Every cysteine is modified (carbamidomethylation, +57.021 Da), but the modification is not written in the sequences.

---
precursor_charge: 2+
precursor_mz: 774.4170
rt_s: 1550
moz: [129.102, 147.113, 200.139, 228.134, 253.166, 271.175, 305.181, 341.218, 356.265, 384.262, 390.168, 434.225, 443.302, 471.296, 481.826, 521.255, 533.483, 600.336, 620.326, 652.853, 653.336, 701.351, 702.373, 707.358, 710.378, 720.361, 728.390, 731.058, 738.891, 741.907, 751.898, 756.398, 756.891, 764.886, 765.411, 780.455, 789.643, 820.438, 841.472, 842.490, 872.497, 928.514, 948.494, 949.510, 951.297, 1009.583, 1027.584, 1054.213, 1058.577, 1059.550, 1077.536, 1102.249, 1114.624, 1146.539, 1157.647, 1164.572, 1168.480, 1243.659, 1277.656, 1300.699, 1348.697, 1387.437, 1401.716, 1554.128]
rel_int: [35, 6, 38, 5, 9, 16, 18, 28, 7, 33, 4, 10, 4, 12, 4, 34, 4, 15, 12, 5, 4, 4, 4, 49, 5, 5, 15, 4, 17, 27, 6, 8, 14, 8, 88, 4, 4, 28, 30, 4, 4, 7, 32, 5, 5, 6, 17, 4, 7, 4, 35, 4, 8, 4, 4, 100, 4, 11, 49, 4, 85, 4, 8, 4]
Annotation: 129.10 (y1-H2O) | 147.11 (y1) | 200.14 (b2) | 253.17 (b3-H2O) | 271.18 (b3) | 305.18 (y3) | 356.27 (a4) | 384.26 (b4) | 434.23 (y4) | 471.30 (b5) | 521.26 (y5) | 600.34 (b6) | 620.33 (y6) | 701.35 (b14++) | 707.36 (y7) | 710.38 (b7-H2O) | 728.39 (b7) | 738.89 (y14++) | 765.41 (precursor-H2O++) | 820.44 (y8) | 841.47 (b8) | 928.51 (b9) | 948.49 (y9) | 1009.58 (b10-H2O) | 1027.58 (b10) | 1059.55 (y10-H2O) | 1077.54 (y10) | 1114.62 (b11) | 1164.57 (y11) | 1243.66 (b12) | 1277.66 (y12) | 1300.70 (b13) | 1348.70 (y13) | 1401.72 (b14)
Proposed peptide: AKALSEQLSVSEGTK (prob. 99%)
Mods: none
Chemical formula: C65H114N18O25
Calculated monoisotopic mass: 1546.8203 Da
Measured neutral mass: 1546.819 Da
Order not fixed by the main ion series: none

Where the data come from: Conditions of this sample: run type: standard. Fragmentation was carried out by HCD. No biological sample was used; the peptides were synthesised.